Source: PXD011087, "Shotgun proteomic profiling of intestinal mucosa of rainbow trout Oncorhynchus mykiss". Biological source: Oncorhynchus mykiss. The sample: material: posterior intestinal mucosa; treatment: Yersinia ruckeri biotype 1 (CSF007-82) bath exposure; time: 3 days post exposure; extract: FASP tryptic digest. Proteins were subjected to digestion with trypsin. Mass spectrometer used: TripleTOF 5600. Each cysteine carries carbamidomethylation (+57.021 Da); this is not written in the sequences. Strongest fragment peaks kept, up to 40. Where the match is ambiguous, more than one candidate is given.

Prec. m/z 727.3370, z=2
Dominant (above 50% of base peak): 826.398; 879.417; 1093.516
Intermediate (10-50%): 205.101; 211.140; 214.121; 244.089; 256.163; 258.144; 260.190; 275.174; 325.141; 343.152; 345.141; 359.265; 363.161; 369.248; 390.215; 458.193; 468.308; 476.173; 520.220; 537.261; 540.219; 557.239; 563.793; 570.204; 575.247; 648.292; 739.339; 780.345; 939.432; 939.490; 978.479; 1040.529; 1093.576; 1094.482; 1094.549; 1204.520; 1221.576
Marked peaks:
y7	879.42
y9	1093.52
y4	537.26
y6	780.35
b4	476.17
TQD internal	345.14
y2-NH3	258.14
y10	1221.58
y8	978.48
b5-H2O	557.24
y2	275.17
y5-H2O	648.29
a2	205.10
b5	575.25
Interpretation: MTQDVVNEFDQK
Reliability: secure
Molecular formula: C61H96N16O23S
Calculated mass: 1452.6555 Da
Precursor mass error: +2.7 ppm
Bonds covered: 7 of 11
Neutral mass: 1452.659 Da
Order not shown by the fragments: M1-T2, N7-E8, F9-D10, Q11-K12